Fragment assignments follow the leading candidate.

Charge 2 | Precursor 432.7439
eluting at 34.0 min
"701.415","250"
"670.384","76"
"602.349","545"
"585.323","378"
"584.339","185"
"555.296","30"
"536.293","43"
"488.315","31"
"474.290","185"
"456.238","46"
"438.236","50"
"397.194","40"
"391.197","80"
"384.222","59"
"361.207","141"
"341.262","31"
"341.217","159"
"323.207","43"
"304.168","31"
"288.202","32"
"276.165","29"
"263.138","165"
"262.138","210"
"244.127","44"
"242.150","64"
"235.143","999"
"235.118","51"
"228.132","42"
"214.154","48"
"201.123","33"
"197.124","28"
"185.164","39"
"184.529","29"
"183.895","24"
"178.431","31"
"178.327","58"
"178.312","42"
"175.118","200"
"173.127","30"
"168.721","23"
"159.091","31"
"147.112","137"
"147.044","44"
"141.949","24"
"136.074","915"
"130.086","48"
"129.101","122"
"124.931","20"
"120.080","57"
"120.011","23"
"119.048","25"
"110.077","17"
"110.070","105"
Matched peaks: y1-H2O (129.101), y1-NH3 (130.086), Y immonium (136.074), y1 (147.112), QL-CO internal (214.154), VQ internal (228.132), a2 (235.143), QL internal (242.150), y2-H2O (244.127), y2 (262.138), b2 (263.138), VQL internal (341.217), y3 (361.207), b3 (391.197), y4 (474.290), y5-H2O (584.339), y5-NH3 (585.323), y5 (602.349), y6 (701.415)
Peptide call: YVQLVDK, 99%
Chemical formula: C40H65N9O12; Precursor error: -2.3 ppm; Observed mass: 863.473 Da; Specificity: one end was not made by the enzyme; Stretches of unproven order: none

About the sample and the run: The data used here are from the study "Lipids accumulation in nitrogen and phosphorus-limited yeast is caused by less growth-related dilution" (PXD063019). Organisms in this study: Yarrowia lipolytica and Rhodotorula toruloides. The study tests whether lipid accumulation in nitrogen- or phosphorus-limited oleaginous yeasts comes from higher lipid biosynthetic flux or from less dilution by growth, using 13C-glucose tracing and quantitative proteomics in Rhodotorula toruloides and Yarrowia lipolytica. These runs are label-free, absolute-quantification proteomics of R. toruloides lysate spiked with the UPS2 standard and fractionated by reverse-phase HPLC. The sample: strain: IFO0880; material: cells; method: label-free data-dependent acquisition, Orbitrap Fusion Lumos. Proteolysis was carried out with trypsin. MS2 fragmentation method: HCD.